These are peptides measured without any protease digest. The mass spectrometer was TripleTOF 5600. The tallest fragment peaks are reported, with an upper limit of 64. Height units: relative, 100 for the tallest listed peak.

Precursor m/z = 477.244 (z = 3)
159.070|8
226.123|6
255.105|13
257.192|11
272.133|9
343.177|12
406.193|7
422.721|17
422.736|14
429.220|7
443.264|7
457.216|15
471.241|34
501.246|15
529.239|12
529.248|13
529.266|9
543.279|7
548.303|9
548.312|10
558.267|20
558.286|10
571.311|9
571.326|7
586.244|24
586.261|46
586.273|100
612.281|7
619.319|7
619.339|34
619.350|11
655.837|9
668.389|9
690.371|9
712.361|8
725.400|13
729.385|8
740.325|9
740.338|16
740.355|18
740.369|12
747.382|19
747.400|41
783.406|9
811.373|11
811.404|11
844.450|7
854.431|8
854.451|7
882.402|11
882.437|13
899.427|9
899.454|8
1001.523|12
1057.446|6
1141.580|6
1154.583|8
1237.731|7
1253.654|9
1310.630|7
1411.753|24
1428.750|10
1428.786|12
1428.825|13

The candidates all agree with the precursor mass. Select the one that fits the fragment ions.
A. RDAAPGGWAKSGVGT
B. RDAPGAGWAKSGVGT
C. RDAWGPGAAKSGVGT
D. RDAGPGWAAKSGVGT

Option: C; peptide: RDAWGPGAAKSGVGT.

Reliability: 0.99
Fragment assignments: b5 586.273, y9 747.400, prec-18(3+) 471.241, y7 619.339, b7 740.355, y10(2+) 422.736, b2-17 255.105, b4 529.248, b9 882.437, b3 343.177, b8 811.373, b2 272.133, y6 548.303, y8 690.371, b13 1253.654, b14(2+) 655.837, y9-18 729.385, a9 854.431, b12 1154.583, y10 844.450, b8(2+) 406.193, y13-17 1141.580